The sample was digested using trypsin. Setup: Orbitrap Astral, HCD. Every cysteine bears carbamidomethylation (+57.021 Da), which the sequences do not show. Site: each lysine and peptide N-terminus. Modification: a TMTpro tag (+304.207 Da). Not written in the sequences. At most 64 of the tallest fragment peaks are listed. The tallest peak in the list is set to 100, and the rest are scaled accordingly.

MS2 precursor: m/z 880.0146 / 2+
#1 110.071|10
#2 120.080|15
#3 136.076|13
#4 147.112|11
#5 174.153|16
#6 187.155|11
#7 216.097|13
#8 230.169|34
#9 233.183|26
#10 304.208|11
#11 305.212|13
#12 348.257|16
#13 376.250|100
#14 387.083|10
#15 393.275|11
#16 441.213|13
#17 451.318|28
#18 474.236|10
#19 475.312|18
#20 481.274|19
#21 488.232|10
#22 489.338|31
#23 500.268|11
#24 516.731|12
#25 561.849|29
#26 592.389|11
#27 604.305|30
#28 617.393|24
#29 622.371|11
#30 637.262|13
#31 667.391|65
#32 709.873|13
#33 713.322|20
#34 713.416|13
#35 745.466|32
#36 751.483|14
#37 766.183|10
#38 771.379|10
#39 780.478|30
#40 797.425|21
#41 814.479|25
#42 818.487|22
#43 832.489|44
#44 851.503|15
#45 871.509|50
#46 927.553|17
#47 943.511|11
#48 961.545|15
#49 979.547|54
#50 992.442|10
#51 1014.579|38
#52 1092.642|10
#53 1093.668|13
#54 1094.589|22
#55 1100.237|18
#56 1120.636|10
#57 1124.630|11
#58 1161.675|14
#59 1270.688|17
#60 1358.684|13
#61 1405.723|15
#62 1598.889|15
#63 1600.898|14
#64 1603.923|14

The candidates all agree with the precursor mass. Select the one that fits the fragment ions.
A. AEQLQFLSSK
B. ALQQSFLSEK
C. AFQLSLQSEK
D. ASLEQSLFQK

Best fit: B
Matched b and y ion counts: 2 for A, 13 for B, 5 for C and 2 for D.

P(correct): 99%
Fragment assignments:
451.318: y1
667.391: y3
780.478: y4
927.553: y5
1014.579: y6
1270.688: y8
376.250: b1
489.338: b2
617.393: b3
745.466: b4
832.489: b5
979.547: b6
1092.642: b7
1124.630: y7-H2O
814.479: b5-H2O
961.545: b6-H2O
1161.675: b8-H2O
348.257: a1
871.509: parent-NH3++
216.097: int QS
120.080: imm(F)
305.212: intact tag